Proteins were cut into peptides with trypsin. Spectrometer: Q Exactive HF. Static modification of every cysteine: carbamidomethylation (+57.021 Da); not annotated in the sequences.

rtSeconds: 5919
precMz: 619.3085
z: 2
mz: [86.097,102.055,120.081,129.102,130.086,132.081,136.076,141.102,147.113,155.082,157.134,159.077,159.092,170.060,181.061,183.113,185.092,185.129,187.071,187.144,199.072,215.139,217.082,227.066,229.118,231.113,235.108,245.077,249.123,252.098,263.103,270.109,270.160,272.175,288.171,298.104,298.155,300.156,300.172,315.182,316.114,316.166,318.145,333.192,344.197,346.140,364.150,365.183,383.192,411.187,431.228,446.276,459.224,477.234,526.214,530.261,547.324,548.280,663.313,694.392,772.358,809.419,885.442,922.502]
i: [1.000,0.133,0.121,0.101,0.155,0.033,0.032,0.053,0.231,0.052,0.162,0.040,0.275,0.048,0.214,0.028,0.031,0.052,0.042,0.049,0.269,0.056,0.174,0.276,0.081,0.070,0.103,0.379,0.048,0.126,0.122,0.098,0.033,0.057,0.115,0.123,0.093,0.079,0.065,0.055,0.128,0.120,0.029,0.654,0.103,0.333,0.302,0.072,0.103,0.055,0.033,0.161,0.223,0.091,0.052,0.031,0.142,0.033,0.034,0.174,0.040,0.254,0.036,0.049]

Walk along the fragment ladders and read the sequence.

Neutral precursor mass: 1236.602 Da, from m/z 619.3085 at charge 2+.

y-ion series, C-terminus onward, starting at 19.018 (water plus a proton):
y1 147.113: +128.095 = K
y2 333.192: +186.079 = W
y3 446.276: +113.084 = L/I
y4 547.324: +101.048 = T
y5 694.392: +147.068 = F
y6 809.419: +115.027 = D
y7 922.502: +113.083 = L/I
Beyond the last y ion, up to the whole peptide (MH+): 315.11 = tentatively E + W, order unknown

Starting from a proton (1.007), the b series reads from the N-terminus:
b2 245.077: +244.070 = tentatively D + E, or M(+15.99) + P, order unknown
b3 316.114: +71.037 = A

Sequence with mass gaps: <gap 244.070>ALDFTLWK. Mass does not tell L from I, so L stands for either.

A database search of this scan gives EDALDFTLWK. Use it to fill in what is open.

244.070 Da is ED, whose residues add up to 244.070.
Its calculated mass is 1236.603 Da, and the precursor gives 1236.602.

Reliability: 99%
Ions assigned: immonium L/I 86.097, a1 102.055, immonium F 120.081, y1-H2O 129.102, y1-NH3 130.086, y1 147.113, int(AL-CO) 157.134, int(DA-CO) 159.077, immonium W 159.092, int(AL) 185.129, int(DA) 187.071, int(TL-CO) 187.144, int(TL) 215.139, a2 217.082, b2-H2O 227.066, int(LD) 229.118, int(FT-H2O) 231.113, int(DF-CO) 235.108, b2 245.077, int(FT) 249.123, int(DF) 263.103, int(LW-CO) 272.175, b3-H2O 298.104, int(DAL) 300.156, int(LW) 300.172, y2-H2O 315.182, b3 316.114, y2-NH3 316.166, y2 333.192, int(DFT-H2O) 346.140, int(DFT) 364.150, b4-H2O 411.187, y3 446.276, int(LDFT) 477.234, b5-H2O 526.214, y4 547.324, y5 694.392, y6 809.419, y7 922.502